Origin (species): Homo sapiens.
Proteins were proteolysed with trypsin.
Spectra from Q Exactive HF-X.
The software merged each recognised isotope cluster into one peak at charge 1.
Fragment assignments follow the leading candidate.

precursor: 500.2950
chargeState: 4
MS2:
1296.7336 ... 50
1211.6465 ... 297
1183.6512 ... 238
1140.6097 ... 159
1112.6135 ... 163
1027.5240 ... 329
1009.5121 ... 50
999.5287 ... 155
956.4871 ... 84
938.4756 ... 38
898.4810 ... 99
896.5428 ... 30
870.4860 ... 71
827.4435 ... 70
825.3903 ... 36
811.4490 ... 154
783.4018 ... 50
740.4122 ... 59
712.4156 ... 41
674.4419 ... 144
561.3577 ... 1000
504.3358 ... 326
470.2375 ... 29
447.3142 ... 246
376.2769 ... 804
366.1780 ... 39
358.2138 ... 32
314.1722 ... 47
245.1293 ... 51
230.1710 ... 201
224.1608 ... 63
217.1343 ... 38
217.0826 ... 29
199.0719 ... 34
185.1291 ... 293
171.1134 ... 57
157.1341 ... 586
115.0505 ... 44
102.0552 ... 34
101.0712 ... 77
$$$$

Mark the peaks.
376.2769 → y(1) +K[+229.1629]
447.3142 → y(2) +A
224.1608 → y(2)²⁺
504.3358 → y(3) +G
561.3577 → y(4) +G
674.4419 → y(5) +L
185.1291 → b(2) +AL
314.1722 → b(3) +E
783.4018 → b(7)
1027.5240 → b(9) +PF
1140.6097 → b(10) +L
1211.6465 → b(11) +A
1009.5121 → b(9)-H2O
157.1341 → a(2)
999.5287 → a(9)
1112.6135 → a(10)
1183.6512 → a(11)
115.0505 → GG internal
171.1134 → LG internal
199.0719 → ES-H2O internal
217.0826 → ES internal
217.1343 → PF-CO internal
245.1293 → PF internal
358.2138 → PFL internal
470.2375 → SPER internal
740.4122 → PERPFL internal
102.0552 → imm(E)
230.1710 → whole tag

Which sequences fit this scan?
ALESPERPFLAILGGAK[+229.1629] (0.99)

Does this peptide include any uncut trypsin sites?
Zero missed sites.

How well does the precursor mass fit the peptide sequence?
Error -0.2 ppm vs. calculated m/z 500.2951.

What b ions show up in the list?
b2, b3, b7, b9, b10 and b11.